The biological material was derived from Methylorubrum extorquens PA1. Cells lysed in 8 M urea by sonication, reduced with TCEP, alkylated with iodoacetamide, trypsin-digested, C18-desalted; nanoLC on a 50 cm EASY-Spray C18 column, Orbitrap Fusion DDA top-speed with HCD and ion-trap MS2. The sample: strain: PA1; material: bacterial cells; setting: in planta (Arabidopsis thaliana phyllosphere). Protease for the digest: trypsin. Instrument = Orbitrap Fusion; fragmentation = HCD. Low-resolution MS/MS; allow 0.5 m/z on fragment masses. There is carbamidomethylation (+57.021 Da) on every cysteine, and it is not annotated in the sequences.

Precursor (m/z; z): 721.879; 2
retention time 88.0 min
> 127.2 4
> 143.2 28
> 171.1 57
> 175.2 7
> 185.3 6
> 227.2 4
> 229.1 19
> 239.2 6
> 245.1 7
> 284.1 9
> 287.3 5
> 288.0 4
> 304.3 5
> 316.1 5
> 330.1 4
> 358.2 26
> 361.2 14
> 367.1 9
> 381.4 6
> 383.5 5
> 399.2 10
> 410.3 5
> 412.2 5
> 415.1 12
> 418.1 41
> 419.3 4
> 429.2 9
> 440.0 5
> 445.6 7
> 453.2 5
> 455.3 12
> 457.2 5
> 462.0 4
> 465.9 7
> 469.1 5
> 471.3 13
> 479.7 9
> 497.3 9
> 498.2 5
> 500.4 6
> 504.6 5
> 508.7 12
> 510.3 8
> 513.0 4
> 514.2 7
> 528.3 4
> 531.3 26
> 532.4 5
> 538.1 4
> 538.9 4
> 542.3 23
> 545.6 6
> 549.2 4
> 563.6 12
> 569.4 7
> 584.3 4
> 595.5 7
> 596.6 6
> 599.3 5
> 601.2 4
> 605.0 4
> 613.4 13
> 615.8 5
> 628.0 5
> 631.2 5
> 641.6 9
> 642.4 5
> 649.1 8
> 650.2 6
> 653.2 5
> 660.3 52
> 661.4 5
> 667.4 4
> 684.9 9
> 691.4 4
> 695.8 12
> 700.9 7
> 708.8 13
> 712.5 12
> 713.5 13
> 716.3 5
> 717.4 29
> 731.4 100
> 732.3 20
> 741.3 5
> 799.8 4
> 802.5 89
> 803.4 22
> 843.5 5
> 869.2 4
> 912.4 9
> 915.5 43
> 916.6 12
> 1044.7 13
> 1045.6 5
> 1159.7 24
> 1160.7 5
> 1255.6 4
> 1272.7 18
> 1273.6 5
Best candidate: AVLDELAAELGGER
Estimated confidence: 99%
Modified residues: none
Elemental formula: C61H103N17O23
Cleavages seen: 12 of 13
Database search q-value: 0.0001
From protein: 3-oxoacyl-[acyl-carrier-protein] reductase (fabG, A0A1P8QKX0)
Species: Methylorubrum extorquens
Precursor neutral mass: 1441.743 Da
What each peak is:
143.2 → a2+
171.1 → b2+
175.2 → y1+
284.1 → b3+
304.3 → y2+
361.2 → y3+
381.4 → b4-H2O+
399.2 → b4+
418.1 → y4+
419.3 → y4+ isotope
500.4 → a5+
510.3 → b5-H2O+
528.3 → b5+
531.3 → y5+
532.4 → y5+ isotope
613.4 → a6+
641.6 → b6+
660.3 → y6+
661.4 → y6+ isotope
712.5 → b7+
731.4 → y7+
732.3 → y7+ isotope
802.5 → y8+
803.4 → y8+ isotope
912.4 → b9+
915.5 → y9+
916.6 → y9+ isotope
1044.7 → y10+
1045.6 → y10+ isotope
1159.7 → y11+
1160.7 → y11+ isotope
1255.6 → y12-NH3+
1272.7 → y12+
1273.6 → y12+ isotope